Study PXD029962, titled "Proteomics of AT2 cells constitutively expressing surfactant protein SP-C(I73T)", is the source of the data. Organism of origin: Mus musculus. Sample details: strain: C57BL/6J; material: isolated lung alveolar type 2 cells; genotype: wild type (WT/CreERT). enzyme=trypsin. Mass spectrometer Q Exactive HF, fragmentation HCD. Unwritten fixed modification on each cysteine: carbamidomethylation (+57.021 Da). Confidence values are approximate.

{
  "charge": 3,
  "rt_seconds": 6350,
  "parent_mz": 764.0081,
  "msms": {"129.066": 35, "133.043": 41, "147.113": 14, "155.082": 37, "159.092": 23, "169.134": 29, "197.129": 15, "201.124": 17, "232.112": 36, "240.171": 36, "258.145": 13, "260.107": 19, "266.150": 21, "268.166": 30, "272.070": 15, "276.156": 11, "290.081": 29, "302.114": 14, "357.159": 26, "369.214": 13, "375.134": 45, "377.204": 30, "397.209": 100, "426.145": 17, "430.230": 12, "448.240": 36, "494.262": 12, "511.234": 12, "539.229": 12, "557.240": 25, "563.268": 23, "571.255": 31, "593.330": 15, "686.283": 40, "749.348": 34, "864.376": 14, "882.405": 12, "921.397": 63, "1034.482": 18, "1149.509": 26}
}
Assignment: ECPGIEPVCVDLGDWDATEK - firm, 99%
Mods: only the fixed ones
Monoisotopic mass: 2288.9929 Da
Protein's organism: Mus musculus
Observed mass: 2289.002 Da
Order not fixed by the main ion series: E1-C2, P3-I5, P7-V8, C9-V10
Annotation:
* 147.113 = y1
* 276.156 = y2
* 377.204 = y3
* 448.240 = y4
* 563.268 = y5
* 749.348 = y6
* 864.376 = y7
* 921.397 = y8
* 1034.482 = y9
* 1149.509 = y10
* 290.081 = b2
* 557.240 = b5
* 686.283 = b6
* 882.405 = b8
* 258.145 = y2-H2O
* 430.230 = y4-H2O
* 272.070 = b2-H2O
* 426.145 = b4-H2O
* 539.229 = b5-H2O
* 155.082 = PG internal
* 169.134 = PV-CO internal
* 197.129 = PV internal
* 232.112 = VC-CO internal
* 260.107 = VC internal
* 268.166 = PGI internal
* 302.114 = DW internal
* 357.159 = PVC internal
* 375.134 = CVD internal
* 397.209 = PGIE internal
* 494.262 = PGIEP internal
* 571.255 = PVCVD internal
* 593.330 = PGIEPV internal
* 133.043 = imm. C(cam)
* 159.092 = imm. W